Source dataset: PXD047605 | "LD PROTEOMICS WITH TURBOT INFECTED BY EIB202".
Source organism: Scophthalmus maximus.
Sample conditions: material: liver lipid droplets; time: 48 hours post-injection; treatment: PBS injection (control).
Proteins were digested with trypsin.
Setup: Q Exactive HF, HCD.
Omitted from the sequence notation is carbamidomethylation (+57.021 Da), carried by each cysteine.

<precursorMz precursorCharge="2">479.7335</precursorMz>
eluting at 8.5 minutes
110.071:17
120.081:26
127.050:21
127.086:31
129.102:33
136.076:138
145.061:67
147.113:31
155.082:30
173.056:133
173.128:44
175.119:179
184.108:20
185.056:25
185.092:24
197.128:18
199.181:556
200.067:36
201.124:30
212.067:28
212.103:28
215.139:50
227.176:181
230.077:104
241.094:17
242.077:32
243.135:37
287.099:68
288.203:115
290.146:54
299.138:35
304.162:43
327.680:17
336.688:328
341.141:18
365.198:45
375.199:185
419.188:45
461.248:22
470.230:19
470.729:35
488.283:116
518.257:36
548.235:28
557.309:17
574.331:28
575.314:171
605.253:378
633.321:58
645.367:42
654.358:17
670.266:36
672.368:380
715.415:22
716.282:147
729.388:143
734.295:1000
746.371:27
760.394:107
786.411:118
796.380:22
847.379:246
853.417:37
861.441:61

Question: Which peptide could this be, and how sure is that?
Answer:
1) DGGGPSLAER, almost certain

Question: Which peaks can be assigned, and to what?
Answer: a2 (145.061), b2 (173.056), y1 (175.119), b3-H2O (212.067), internal GGP (212.103), b3 (230.077), b4 (287.099), y2 (304.162), y6-H2O²⁺ (327.680), y6²⁺ (336.688), y7²⁺ (365.198), y3 (375.199), p-H2O²⁺ (470.729), y4 (488.283), y5-H2O (557.309), y5 (575.314), y6-H2O (654.358), y6 (672.368), y7 (729.388), y8 (786.411)

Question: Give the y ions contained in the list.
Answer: y1, y2, y3, y4, y5, y6, y7 and y8.